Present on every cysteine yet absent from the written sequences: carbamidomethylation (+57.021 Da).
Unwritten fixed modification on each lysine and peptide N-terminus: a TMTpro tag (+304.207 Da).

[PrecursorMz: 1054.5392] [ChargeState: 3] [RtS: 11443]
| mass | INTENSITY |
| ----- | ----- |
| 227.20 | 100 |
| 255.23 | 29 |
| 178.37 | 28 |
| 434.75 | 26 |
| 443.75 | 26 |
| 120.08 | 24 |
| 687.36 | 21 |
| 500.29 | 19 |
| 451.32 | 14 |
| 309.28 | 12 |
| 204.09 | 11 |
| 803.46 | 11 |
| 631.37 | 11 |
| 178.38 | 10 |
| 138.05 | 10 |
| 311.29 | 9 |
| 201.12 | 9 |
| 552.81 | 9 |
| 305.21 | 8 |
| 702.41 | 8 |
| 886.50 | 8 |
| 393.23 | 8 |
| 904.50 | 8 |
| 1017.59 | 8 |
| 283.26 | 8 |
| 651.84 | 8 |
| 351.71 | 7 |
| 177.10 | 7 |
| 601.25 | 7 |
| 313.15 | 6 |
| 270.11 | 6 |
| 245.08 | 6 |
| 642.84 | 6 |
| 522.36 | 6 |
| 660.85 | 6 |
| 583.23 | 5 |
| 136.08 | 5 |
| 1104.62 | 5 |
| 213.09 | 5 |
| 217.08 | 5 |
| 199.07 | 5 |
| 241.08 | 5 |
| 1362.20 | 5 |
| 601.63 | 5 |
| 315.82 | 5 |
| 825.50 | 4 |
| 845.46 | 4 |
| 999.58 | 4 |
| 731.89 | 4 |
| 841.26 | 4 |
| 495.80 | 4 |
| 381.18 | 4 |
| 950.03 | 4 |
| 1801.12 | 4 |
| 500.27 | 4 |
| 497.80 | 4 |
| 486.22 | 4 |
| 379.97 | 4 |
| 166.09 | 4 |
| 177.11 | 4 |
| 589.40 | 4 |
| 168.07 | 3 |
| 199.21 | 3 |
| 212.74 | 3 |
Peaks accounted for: 166.09 y1, 313.15 y2, 631.37 b4, 702.41 b5, 803.46 b6, 904.50 b7, 1017.59 b8, 1104.62 b9, 886.50 b7-H2O, 999.58 b8-H2O, 120.08 immonium F, 305.21 tag ion
Proposed sequence: TGPAATTLSDTAAAESLVDSSEVTVIGFF
Confidence: good
Modified residues: only the fixed ones
Matched intensity: 17%
Peptide ends: one end was not made by the enzyme

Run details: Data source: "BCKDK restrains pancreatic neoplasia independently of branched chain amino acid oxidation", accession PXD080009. Source species: Mus musculus. The sample: material: pancreas tissue; extract: phosphopeptide enrichment (Fe-NTA). Peptides were generated by digestion with trypsin. Mass spectrometer: Orbitrap Fusion Lumos. Fragmentation method: HCD.